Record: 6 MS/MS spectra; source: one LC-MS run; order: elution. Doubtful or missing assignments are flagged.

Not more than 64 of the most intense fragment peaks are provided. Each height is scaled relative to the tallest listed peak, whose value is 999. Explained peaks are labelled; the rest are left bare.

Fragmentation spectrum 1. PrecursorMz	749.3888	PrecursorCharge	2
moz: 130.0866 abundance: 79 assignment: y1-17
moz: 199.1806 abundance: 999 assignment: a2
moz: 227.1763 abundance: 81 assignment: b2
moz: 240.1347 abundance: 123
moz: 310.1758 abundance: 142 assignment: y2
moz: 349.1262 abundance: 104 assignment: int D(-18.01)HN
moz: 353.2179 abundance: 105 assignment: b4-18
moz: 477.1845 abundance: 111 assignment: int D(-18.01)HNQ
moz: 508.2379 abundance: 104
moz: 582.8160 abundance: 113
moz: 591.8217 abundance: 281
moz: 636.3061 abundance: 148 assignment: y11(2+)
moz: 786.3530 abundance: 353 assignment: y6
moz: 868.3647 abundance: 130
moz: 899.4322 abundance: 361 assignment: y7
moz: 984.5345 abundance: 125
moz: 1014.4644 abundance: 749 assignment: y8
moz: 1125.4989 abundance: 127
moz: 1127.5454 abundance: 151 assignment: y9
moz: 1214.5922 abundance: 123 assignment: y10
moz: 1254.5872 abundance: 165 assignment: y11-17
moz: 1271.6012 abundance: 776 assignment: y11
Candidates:
#1 LLGSLDID(-18.01)HNQYK (0.85)

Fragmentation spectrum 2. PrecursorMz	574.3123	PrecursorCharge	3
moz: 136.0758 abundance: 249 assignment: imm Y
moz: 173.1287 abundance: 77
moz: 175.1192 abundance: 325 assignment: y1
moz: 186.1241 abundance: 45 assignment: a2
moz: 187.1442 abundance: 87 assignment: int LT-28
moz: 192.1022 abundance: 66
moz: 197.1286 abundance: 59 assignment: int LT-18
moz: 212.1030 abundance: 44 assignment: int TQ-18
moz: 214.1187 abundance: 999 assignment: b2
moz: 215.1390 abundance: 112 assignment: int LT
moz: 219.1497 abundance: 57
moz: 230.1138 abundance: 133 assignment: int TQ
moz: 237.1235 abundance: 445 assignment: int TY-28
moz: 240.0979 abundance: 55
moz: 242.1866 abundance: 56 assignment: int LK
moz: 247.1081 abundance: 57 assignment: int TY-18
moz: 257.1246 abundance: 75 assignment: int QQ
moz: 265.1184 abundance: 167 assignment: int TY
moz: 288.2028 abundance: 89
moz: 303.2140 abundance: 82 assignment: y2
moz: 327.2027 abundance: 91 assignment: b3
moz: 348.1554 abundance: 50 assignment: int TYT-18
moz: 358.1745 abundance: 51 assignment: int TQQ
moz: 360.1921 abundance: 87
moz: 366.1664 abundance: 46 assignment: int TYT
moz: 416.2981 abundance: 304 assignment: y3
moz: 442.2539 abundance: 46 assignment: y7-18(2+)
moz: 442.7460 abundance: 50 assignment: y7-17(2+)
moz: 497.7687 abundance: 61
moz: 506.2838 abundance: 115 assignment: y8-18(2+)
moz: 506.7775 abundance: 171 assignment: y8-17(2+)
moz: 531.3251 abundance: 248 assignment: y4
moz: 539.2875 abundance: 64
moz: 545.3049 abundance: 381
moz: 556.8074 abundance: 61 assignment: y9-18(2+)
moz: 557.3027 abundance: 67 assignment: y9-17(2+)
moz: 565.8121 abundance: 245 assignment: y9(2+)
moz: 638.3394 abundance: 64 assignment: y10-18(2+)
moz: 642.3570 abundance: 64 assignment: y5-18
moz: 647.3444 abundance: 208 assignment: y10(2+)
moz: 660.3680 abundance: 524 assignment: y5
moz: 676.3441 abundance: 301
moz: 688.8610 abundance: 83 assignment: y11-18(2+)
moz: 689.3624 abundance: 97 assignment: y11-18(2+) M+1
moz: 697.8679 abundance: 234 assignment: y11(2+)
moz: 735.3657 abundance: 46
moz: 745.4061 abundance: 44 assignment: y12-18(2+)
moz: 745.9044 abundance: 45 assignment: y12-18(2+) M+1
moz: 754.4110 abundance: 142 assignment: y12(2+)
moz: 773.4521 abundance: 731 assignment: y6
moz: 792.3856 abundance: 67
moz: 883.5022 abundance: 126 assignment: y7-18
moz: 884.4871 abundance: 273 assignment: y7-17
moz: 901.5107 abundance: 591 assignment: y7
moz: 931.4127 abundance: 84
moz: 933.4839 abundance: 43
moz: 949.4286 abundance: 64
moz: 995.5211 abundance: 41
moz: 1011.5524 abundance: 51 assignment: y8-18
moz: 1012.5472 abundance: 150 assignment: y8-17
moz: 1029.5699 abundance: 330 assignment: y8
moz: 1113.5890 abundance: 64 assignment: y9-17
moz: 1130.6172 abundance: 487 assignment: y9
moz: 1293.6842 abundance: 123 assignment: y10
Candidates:
#1 GK(+27.99)LTYTQQLEDLKR (0.90)

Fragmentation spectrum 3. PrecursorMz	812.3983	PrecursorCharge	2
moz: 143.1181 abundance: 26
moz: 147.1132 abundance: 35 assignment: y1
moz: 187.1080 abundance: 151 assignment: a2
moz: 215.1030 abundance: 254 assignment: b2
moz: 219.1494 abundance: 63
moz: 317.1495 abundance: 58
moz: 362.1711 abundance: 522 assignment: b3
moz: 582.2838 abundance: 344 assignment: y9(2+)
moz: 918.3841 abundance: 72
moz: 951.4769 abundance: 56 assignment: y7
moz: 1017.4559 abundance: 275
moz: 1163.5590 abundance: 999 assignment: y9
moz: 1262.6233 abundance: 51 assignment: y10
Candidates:
#1 DVFVPDDK(+57.02)EEFVK (0.10)
#2 DVFVPDDKEE(+57.02)FVK (0.10)
#3 DVFVPDDKE(+57.02)EFVK (0.10)
#4 DVFVPDD(+57.02)KEEFVK (0.05)

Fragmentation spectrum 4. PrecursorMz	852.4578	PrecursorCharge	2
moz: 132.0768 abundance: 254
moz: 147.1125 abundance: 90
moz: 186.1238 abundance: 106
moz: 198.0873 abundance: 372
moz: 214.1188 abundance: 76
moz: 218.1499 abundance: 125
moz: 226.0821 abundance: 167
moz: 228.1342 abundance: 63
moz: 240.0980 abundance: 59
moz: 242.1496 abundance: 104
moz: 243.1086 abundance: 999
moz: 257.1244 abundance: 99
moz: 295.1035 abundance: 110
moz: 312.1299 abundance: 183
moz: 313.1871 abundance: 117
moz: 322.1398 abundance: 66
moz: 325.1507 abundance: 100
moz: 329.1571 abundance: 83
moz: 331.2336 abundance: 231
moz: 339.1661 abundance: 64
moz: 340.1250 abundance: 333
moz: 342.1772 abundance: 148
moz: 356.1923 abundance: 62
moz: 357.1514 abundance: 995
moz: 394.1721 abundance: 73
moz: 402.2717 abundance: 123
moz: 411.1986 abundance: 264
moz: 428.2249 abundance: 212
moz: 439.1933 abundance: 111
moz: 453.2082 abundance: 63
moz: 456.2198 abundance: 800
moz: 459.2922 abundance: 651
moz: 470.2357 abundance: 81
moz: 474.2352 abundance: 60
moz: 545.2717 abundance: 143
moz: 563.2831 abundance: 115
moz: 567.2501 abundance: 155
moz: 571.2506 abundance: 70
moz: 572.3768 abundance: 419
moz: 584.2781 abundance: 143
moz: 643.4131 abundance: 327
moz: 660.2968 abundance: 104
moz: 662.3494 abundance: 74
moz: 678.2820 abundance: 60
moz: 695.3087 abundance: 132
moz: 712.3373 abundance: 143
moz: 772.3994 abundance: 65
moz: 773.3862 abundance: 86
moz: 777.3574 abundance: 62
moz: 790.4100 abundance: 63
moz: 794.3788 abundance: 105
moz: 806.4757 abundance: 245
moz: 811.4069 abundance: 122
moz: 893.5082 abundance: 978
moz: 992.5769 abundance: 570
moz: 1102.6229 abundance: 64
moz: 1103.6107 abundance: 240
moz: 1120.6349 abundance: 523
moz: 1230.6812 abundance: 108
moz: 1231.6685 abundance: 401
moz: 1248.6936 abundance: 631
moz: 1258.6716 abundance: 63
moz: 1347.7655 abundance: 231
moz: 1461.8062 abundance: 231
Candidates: no peptide assigned

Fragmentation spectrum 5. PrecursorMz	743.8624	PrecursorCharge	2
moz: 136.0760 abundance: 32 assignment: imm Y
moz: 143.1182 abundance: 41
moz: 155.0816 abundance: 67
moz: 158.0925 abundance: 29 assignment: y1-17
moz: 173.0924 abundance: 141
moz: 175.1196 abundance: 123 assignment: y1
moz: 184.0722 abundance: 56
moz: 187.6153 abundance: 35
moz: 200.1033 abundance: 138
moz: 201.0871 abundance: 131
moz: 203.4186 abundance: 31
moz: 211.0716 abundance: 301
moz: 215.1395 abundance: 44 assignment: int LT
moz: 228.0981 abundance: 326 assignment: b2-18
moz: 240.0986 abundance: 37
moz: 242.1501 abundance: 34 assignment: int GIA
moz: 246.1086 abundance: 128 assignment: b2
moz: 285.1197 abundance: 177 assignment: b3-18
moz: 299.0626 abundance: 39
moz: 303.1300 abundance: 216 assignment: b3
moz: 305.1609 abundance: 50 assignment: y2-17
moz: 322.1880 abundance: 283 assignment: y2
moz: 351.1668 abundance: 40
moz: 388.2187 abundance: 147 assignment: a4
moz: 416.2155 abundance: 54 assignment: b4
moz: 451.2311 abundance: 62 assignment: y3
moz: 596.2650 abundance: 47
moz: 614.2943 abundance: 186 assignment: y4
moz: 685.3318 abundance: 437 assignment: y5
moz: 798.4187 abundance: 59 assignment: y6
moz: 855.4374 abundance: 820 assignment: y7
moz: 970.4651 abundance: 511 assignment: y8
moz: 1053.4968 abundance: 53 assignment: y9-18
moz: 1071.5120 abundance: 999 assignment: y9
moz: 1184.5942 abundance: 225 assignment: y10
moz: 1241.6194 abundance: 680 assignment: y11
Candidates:
#1 (+57.02)-STGLTDGIAYEFR (0.65)

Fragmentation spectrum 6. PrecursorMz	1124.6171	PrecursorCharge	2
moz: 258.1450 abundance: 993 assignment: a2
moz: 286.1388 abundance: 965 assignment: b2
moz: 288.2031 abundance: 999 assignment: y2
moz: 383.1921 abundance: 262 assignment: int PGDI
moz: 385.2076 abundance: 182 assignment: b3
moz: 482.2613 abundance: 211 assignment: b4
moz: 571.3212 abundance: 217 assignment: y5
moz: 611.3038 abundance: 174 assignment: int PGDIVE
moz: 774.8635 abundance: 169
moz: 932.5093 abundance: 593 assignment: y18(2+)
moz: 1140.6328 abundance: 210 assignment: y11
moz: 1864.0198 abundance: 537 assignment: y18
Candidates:
#1 (+57.02)-DIVPGDIVEIAVGDKVPADIR (0.30)
#2 D(+57.02)IVPGDIVEIAVGDKVPADIR (0.05)

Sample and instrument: The specimen is from Mus musculus. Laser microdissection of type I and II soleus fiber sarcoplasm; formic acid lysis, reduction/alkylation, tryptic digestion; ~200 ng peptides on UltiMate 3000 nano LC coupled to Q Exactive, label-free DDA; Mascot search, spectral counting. Experimental condition: material: soleus muscle fiber sarcoplasm, laser-microdissected; extract: tryptic digest. Proteolytic enzyme: trypsin. The instrument used was Q Exactive.